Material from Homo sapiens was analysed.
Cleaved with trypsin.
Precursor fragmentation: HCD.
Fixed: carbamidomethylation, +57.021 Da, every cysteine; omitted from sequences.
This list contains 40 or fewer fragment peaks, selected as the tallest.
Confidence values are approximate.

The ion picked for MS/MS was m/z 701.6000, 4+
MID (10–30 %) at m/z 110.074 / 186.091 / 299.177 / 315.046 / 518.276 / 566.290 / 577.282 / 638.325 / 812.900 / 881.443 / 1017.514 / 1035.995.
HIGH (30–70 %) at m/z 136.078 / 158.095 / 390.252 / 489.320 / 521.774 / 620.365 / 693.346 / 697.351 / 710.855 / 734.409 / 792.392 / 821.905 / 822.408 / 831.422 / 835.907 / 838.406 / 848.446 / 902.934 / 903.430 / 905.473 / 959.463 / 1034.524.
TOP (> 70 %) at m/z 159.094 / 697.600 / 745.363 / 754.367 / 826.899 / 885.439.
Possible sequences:
- NNRLMYIHSYQSYVWNNMVSKR 0.99
Share of listed intensity explained: 71%
Neutral mass: 2802.371 Da
Residues whose order the peaks leave open: N1-Y6, S9-Q11, S20-R22
Ion assignments: 390.25 [y3], 489.32 [y4], 620.37 [y5], 734.41 [y6], 848.45 [y7], 1034.52 [y8], 881.44 [y14++], 792.39 [b6], 905.47 [b7], 521.77 [b8++], 710.86 [b11++], 754.37 [b12++], 835.91 [b13++], 885.44 [b14++], 158.10 [y1-NH3], 831.42 [y7-NH3], 1017.51 [y8-NH3], 745.36 [b12-H2O++], 826.90 [b13-H2O++], 697.35 [p-NH3++++], 110.07 [immonium H], 136.08 [immonium Y], 159.09 [immonium W], 697.60 [p-NH3++++ isotope]